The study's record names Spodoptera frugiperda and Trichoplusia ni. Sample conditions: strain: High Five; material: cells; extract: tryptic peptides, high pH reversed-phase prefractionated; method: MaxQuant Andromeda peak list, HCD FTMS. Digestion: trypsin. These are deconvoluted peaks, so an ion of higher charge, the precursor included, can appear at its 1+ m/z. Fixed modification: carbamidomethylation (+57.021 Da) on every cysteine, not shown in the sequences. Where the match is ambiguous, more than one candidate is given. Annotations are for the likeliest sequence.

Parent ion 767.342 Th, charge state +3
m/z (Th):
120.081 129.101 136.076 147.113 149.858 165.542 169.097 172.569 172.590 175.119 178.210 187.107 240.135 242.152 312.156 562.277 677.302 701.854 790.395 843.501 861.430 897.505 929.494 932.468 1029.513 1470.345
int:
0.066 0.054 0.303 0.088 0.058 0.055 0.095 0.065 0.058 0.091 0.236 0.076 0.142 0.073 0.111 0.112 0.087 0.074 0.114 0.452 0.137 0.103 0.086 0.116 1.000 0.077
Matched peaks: 175.119 = y1; 562.277 = y4; 677.302 = y5; 790.395 = y6; 861.430 = y7; 932.468 = y8; 1029.513 = y9; 187.107 = a2; 169.097 = internal AP; 240.135 = internal APA; 136.076 = imm Y
Putative peptide: DVM[Oxidation]DMNNLSYAPAALDMQQR via the M+1 peak [0.85]; else ELM[Oxidation]DM[Oxidation]NALNFGGNALDMQQR [0.05]
Another sequence also explains some of the peaks.
Formula: C94H151N27O34S3
Bonds covered: 7 of 19
Observed mass: 2299.004 Da (M+1 peak)